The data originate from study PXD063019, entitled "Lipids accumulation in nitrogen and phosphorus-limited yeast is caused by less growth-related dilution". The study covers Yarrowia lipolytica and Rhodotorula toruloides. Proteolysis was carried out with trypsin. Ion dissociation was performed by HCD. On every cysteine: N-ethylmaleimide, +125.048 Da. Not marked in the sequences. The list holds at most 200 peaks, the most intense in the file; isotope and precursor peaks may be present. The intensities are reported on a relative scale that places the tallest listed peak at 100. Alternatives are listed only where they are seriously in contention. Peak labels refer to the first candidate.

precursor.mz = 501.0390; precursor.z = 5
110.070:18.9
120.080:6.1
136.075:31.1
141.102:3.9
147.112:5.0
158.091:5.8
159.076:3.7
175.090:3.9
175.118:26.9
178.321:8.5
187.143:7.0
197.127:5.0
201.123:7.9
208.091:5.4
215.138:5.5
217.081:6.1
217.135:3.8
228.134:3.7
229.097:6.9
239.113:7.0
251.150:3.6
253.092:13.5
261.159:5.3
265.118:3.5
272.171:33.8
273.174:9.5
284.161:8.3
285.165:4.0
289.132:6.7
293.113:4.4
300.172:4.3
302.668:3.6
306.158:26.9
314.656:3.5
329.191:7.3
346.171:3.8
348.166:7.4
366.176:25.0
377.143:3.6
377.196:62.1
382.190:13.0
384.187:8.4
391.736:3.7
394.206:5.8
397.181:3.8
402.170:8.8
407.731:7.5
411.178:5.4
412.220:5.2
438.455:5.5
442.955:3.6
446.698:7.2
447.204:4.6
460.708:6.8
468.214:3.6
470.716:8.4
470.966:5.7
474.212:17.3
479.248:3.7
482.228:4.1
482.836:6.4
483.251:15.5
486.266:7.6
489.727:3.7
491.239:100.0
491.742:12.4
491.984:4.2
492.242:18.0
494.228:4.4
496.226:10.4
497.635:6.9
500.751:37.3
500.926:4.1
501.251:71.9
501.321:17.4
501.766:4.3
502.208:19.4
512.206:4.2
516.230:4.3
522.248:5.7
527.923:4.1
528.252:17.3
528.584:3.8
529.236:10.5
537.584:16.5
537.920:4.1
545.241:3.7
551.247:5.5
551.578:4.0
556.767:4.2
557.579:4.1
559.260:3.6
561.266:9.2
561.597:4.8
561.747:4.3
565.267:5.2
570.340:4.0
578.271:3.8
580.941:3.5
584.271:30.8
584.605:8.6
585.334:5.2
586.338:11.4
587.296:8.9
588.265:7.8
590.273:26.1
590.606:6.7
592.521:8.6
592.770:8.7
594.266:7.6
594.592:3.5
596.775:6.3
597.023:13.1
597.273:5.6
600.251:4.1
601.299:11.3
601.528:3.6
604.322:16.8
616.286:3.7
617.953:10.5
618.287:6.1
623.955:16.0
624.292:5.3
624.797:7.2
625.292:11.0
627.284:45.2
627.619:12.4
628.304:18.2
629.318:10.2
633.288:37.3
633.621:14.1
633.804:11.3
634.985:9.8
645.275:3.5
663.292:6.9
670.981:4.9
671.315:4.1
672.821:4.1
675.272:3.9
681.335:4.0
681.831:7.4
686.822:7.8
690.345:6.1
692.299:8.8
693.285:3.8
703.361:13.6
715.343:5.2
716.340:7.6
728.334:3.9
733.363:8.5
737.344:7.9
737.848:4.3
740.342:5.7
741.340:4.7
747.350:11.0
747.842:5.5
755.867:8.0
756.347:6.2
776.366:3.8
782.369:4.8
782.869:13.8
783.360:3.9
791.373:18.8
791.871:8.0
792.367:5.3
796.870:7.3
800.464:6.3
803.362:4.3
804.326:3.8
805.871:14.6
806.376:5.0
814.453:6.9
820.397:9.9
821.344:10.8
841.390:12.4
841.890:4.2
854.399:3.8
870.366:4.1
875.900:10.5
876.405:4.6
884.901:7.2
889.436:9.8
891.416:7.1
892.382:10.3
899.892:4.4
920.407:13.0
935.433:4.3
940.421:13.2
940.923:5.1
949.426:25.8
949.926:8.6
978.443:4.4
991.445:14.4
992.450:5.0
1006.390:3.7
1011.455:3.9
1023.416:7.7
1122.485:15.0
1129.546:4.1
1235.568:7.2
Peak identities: y1 +R = 175.118; y2 +M = 306.158; y3 +A = 377.196; y4 +N = 491.239; y5 +L = 604.322; y5²⁺ = 302.668; y6 +E = 733.363; y7 +S = 820.397; y10 +THA = 1129.546; y10²⁺ = 565.267; y11²⁺ +H = 633.804; y12²⁺ +I = 690.345; y13²⁺ +M = 755.867; y14³⁺ +A = 527.923; y16³⁺ +YE = 625.292; b2 +VQ = 228.134; b5 +RDE = 628.304; b5²⁺ = 314.656; b6 +Y = 791.373; b7 +E = 920.407; b7²⁺ = 460.708; b8 +A = 991.445; b8²⁺ = 496.226; b9 +M = 1122.485; b9²⁺ = 561.747; b10 +I = 1235.568; b11²⁺ +H = 686.822; b12²⁺ +T = 737.344; b13²⁺ +H = 805.871; b13³⁺ = 537.584; b14²⁺ +A = 841.390; b14³⁺ = 561.266; b15²⁺ +S = 884.901; b15³⁺ = 590.273; b16²⁺ +E = 949.426; b16³⁺ = 633.288; b17³⁺ +L = 670.981; y1-NH3 = 158.091; y2-NH3 = 289.132; y4-NH3 = 474.212; y5-NH3 = 587.296; y6-NH3 = 716.340; y7-NH3 = 803.362; y9-NH3 = 1011.455; y10-NH3²⁺ = 556.767; y11-H2O²⁺ = 624.797; y12-H2O²⁺ = 681.335; y12-NH3²⁺ = 681.831; y13-NH3²⁺ = 747.350; y14-NH3²⁺ = 782.869; b12-H2O²⁺ = 728.334; b13-H2O²⁺ = 796.870; b15-H2O²⁺ = 875.900; b16-H2O²⁺ = 940.421; parent-NH3⁵⁺ = 497.635; AS internal = 159.076; SE internal = 217.081; HT internal = 239.113; IH internal = 251.150; EY-CO internal = 265.118; QR internal = 285.165; EY internal = 293.113; MIH internal = 382.190; THAS internal = 397.181; QRDE internal = 529.236; immonium H = 110.070; immonium Y = 136.075; y4 M+1 = 492.242; b13³⁺ M+1 = 537.920; b14³⁺ M+1 = 561.597; b15³⁺ M+1 = 590.606; b16³⁺ M+1 = 633.621; b17³⁺ M+1 = 671.315; b12²⁺ M+1 = 737.848; b13²⁺ M+1 = 806.376; b14²⁺ M+1 = 841.890; b15-H2O²⁺ M+1 = 876.405; b16-H2O²⁺ M+1 = 940.923; b16²⁺ M+1 = 949.926; b8 M+1 = 992.450
Putative peptide: VQRDEYEAMIHTHASELNAMR
Match probability: 99%
Modified residues: none
Elemental formula: C104H165N33O35S2
Calculated mass: 2500.1587 Da
Error: -0.0 ppm
Share of listed intensity explained: 48%
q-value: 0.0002
Measured neutral mass: 2500.159 Da